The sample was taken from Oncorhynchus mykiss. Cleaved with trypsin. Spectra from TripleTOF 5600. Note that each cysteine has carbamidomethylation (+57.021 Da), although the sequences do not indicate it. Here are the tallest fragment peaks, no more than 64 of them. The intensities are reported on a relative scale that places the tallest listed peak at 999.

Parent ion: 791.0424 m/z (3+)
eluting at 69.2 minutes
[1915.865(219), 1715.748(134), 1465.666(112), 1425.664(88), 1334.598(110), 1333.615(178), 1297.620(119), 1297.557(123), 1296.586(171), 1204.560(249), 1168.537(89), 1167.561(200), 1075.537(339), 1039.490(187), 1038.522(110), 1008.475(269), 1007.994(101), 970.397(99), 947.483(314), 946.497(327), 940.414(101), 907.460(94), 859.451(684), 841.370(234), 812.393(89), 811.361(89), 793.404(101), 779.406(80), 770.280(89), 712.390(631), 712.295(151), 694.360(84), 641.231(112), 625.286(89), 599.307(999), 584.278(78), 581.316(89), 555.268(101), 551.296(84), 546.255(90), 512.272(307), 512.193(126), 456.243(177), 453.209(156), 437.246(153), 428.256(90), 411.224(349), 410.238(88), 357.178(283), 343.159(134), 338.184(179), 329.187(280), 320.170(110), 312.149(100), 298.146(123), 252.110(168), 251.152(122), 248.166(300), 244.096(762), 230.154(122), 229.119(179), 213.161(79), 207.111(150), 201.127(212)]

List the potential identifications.
GADLVSIHNMEEESFLSTYTK
Match confidence: 99%
Other contenders: n/a

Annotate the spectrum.
mz,ion
213.161,LV internal
229.119,DL internal
230.154,y2-H2O
244.096,b3
251.152,IH internal
252.110,HN internal
320.170,SIH-H2O internal
338.184,SIH internal
357.178,b4
411.224,y3
456.243,b5
512.193,HNME internal
512.272,y4
584.278,b11++
599.307,y5
712.390,y6
859.451,y7
907.460,b9
946.497,y8
1007.994,y17++
1038.522,b10
1075.537,y9
1167.561,b11
1204.560,y10
1296.586,b12
1333.615,y11
1715.748,y14
1915.865,y16

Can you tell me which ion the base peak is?
The peak at m/z 599.307 is the ion y5, which here means the last 5 residues (STYTK), charge 1+.